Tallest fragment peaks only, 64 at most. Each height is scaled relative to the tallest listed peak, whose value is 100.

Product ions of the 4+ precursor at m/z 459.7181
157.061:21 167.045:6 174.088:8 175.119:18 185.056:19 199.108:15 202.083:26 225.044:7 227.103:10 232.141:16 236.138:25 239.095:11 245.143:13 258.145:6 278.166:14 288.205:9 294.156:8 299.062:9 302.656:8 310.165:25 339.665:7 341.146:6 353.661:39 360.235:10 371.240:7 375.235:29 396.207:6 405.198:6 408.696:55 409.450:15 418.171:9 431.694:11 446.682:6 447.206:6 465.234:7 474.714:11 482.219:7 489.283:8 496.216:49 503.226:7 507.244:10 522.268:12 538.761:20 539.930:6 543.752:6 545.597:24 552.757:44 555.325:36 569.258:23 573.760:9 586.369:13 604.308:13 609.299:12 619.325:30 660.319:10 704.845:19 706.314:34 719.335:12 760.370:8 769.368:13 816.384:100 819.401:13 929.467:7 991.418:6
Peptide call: SNPENLDHLPDDEKGR (0.99)
PTMs: none
Formula: C75H118N24O30
Mass error: -0.7 ppm
Explained intensity: 45%
Bond coverage: 11 of 15
Species: Homo sapiens
Precursor neutral mass: 1834.843 Da
Order taken from the database: S1-N2, N5-H8
Ion assignments:
174.088	a2
175.119	y1
185.056	b2-NH3
202.083	b2
232.141	y2
236.138	y4-H2O^2+
245.143	y4^2+
302.656	y5^2+
341.146	int. NPE
360.235	y3
408.696	y7^2+
409.450	y14^4+
465.234	y8^2+
489.283	y4
545.597	y14^3+
569.258	int. PENLD
604.308	y5
704.845	y12^2+
706.314	int. PENLDH
719.335	y6
769.368	y13^2+
816.384	y7
929.467	y8

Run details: Taxon: Homo sapiens. Protein amino groups acetylated, ubiquitin removed by USP2 catalytic core, freed lysine amines chemically tagged; ubiquitinated peptides isolated by COFRADIC fractionation; LC-MS/MS on Q Exactive. Conditions of this sample: run type: fraction series; strain: Jurkat; material: cell lysate; extract: ubiquitinated peptides (COFRADIC enrichment); method: Q Exactive. Protein digestion was performed with trypsin. The spectra were recorded with HCD fragmentation.